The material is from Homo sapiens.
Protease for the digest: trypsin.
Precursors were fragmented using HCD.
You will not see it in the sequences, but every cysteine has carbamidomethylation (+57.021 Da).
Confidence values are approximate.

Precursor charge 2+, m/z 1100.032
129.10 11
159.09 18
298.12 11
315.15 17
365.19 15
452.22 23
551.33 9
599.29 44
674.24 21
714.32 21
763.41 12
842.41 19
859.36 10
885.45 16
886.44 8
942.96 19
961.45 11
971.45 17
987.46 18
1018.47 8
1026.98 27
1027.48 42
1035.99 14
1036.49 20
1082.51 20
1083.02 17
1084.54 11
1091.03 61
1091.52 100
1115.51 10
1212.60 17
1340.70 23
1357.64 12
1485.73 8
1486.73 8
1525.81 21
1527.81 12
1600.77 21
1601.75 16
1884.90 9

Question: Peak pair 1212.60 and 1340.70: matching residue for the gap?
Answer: The gap equals 128.10 and corresponds to lysine (K), which has a residue mass of 128.09.

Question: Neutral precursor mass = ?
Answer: A neutral mass of 2198.049 Da follows from (m/z − 1.00728) × 2.

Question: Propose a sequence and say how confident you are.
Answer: WQDEDGKKQLEKDFSSMK [99%]

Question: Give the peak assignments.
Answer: {"365.19": "y3", "452.22": "y4", "599.29": "y5", "714.32": "y6", "842.41": "y7", "971.45": "y8", "1084.54": "y9", "1212.60": "y10", "1340.70": "y11", "1525.81": "y13", "763.41": "y13(2+)", "885.45": "y15(2+)", "1884.90": "y16", "942.96": "y16(2+)", "315.15": "b2", "674.24": "b5", "859.36": "b7", "987.46": "b8", "1115.51": "b9", "1357.64": "b11", "1485.73": "b12", "1600.77": "b13", "961.45": "b16(2+)", "1026.98": "b17(2+)", "129.10": "y1-H2O", "298.12": "b2-NH3", "1018.47": "b17-NH3(2+)", "1091.03": "precursor-H2O(2+)", "1091.52": "precursor-NH3(2+)", "159.09": "imm. W", "1027.48": "b17(2+)+i", "1486.73": "b12+i"}

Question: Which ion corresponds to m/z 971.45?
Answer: m/z 971.45 is identified as y8, representing the last 8 residues (EKDFSSMK), charge 1+.

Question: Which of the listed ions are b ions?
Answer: b2, b5, b7, b8, b9, b11, b12, b13, b16 and b17.